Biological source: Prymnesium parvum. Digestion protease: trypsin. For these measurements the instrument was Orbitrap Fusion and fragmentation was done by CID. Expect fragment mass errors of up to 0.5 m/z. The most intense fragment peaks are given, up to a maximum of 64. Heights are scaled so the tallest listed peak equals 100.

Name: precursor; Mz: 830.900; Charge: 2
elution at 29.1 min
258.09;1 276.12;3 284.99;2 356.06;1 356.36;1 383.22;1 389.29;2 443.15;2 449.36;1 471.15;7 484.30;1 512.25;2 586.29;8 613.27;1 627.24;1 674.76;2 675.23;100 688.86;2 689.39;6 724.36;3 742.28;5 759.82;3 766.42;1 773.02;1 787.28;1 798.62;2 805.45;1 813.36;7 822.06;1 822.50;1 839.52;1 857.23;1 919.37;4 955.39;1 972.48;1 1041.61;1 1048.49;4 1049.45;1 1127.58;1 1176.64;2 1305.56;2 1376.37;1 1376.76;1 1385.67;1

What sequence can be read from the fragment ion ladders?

Taking the precursor at m/z 830.900 with its charge of 2+, we get a neutral mass of 1659.785 Da.

y series, read from the C-terminus, beginning at water plus a proton (19.018):
y2 276.12: +257.10 = maybe A + W, or C(+57.02) + P, or E + K/Q, or R + T; order not shown
y? 689.39: +413.27 = an open gap
y? 919.37: +229.98 = maybe D + D, or E + T, or M + V; order not shown
y? 1048.49: +129.12 = E
y? 1176.64: +128.15 = K/Q
y? 1305.56: +128.92 = E
From the end of the y ladder to the whole peptide (MH+): 355.23 = an open gap

Partial sequence: {355.23}E(K/Q)E{229.98}{413.27}{257.10}.

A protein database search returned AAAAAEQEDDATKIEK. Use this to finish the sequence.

The gap of 355.23 is AAAAA, calculated 355.186.
The gap of 229.98 is DD, calculated 230.054.
The gap of 413.27 is ATKI, calculated 413.264.
The gap of 257.10 is EK, calculated 257.138.
Its calculated mass is 1659.795 Da, and the precursor gives 1659.785.

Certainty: 0.99
Explained peaks: {"689.39": "y_6", "742.28": "b_8", "1048.49": "y_9", "919.37": "y_8", "759.82": "y_14 2+", "276.12": "y_2", "1305.56": "y_11", "1176.64": "y_10", "1049.45": "y_9 M+1"}